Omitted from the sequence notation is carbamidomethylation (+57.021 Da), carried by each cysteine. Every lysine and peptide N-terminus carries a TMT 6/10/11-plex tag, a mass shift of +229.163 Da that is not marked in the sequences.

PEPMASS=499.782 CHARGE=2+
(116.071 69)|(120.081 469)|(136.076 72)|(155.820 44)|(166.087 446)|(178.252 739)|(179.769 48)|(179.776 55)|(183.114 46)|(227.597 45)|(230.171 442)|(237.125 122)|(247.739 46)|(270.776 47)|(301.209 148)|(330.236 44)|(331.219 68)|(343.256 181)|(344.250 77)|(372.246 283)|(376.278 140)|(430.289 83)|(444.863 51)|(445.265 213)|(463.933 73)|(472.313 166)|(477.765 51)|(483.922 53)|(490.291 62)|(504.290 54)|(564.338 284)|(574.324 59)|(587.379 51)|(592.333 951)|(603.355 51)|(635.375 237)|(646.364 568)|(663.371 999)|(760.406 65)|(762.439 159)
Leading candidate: GASFAVAF
Posterior probability: 0.98
Modified residues: only the fixed ones
Chemical formula: C45[13C]4H72N9[15N]O12
Calculated monoisotopic mass: 997.5436 Da
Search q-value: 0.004
Protein: Acyl-CoA dehydrogenase domain protein (Dhaf_4530, B8FWN3)
Observed mass: 997.549 Da
Cleavage: one end was not made by the enzyme
Order not fixed by the main ion series: G1-S3
Fragment annotation: 120.081 -> imm(F); 166.087 -> y1; 230.171 -> cleaved tag; 237.125 -> y2; 330.236 -> a2; 445.265 -> b3; 564.338 -> a4; 574.324 -> b4-18; 592.333 -> b4; 635.375 -> a5; 663.371 -> b5; 762.439 -> b6

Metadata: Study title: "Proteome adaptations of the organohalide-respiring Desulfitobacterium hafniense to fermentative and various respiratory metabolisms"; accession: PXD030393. Derived from Desulfitobacterium hafniense DCB-2. Sample conditions: strain: DCB-2; material: cells; extract: OFF-Gel peptide fraction; fraction: 06. Peptides were produced with trypsin as the protease. Note that the data were acquired on Orbitrap Fusion Lumos with HCD fragmentation.